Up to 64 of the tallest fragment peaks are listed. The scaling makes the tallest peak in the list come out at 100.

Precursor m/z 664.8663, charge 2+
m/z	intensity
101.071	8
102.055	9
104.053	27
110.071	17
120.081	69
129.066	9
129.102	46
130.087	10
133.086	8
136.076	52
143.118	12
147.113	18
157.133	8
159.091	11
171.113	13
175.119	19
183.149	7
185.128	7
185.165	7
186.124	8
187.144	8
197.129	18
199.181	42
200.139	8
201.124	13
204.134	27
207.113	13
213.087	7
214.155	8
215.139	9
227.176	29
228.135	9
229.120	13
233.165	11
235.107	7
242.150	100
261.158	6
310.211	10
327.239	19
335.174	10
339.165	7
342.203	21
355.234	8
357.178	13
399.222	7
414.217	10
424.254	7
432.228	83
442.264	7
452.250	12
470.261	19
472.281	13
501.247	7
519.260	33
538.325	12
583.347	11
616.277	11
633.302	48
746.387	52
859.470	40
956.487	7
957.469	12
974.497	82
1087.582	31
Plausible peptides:
1. AGLLDLLNSPMGK (confidence 99%)
Modified residues: none; Formula: C58H101N15O18S; Calculated monoisotopic mass: 1327.7170 Da; Error: +0.8 ppm; Explained intensity: 72%; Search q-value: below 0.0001; Measured neutral mass: 1327.718 Da
Peak identities:
| m/z | ion |
|---|---|
| 101.071 | a2 |
| 104.053 | immonium M |
| 129.066 | b2 |
| 129.102 | y1-H2O |
| 130.087 | y1-NH3 |
| 143.118 | internal GL-CO |
| 147.113 | y1 |
| 171.113 | internal GL |
| 186.124 | y2-H2O |
| 199.181 | internal LL-CO |
| 200.139 | internal LN-CO |
| 201.124 | internal LD-CO |
| 204.134 | y2 |
| 214.155 | a3 |
| 227.176 | internal LL |
| 228.135 | internal LN |
| 229.120 | internal LD |
| 242.150 | b3 |
| 327.239 | a4 |
| 335.174 | y3 |
| 342.203 | internal LLD |
| 355.234 | b4 |
| 399.222 | internal GLLD |
| 414.217 | y4-H2O |
| 432.228 | y4 |
| 442.264 | a5 |
| 452.250 | b5-H2O |
| 470.261 | b5 |
| 501.247 | y5-H2O |
| 519.260 | y5 |
| 583.347 | b6 |
| 616.277 | y6-NH3 |
| 633.302 | y6 |
| 746.387 | y7 |
| 859.470 | y8 |
| 956.487 | y9-H2O |
| 957.469 | y9-NH3 |
| 974.497 | y9 |
| 1087.582 | y10 |

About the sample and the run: Taxonomy: Maribacter sp. MAR_2009_72. Sample conditions: strain: MAR_2009_72 (DSM 29384); material: cells; medium: HaHa_100V with 0.3 g/L casamino acids; treatment: galactose; dose: 2 g/L; time: harvest at OD600 0.25. The protease here was trypsin. Measured on Q Exactive HF (HCD).